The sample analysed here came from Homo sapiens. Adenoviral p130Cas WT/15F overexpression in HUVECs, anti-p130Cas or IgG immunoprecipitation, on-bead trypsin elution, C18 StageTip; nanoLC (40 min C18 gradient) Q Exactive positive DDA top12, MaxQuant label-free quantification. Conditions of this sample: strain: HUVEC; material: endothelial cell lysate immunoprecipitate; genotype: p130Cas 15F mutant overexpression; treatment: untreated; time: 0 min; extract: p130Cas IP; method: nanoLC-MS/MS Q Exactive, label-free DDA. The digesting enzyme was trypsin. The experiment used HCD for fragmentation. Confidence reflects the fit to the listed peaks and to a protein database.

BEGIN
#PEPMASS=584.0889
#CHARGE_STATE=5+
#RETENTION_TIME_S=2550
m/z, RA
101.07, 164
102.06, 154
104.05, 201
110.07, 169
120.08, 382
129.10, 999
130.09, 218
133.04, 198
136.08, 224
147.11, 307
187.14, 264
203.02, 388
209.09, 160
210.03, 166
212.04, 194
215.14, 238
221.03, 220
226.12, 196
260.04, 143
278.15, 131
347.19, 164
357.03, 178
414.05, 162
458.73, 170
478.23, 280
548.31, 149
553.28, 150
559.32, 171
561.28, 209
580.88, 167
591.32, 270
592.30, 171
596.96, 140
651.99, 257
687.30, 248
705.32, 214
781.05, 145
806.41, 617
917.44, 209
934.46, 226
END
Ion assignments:
147.11  y1 +K
278.15  y2 +M
592.30  y9^2
651.99  y16^3
934.46  y23^3
129.10  y1-H2O
130.09  y1-NH3
226.12  b2-H2O
478.23  int DYKA
102.06  Imm-E
104.05  Imm-M
110.07  Imm-H
120.08  Imm-F
133.04  Imm-C(cam)
136.08  Imm-Y
Best match: DKADFC[+57.0215]IIHYAGKVDYKADEWLMK [60%]; alternatively none of these [40%]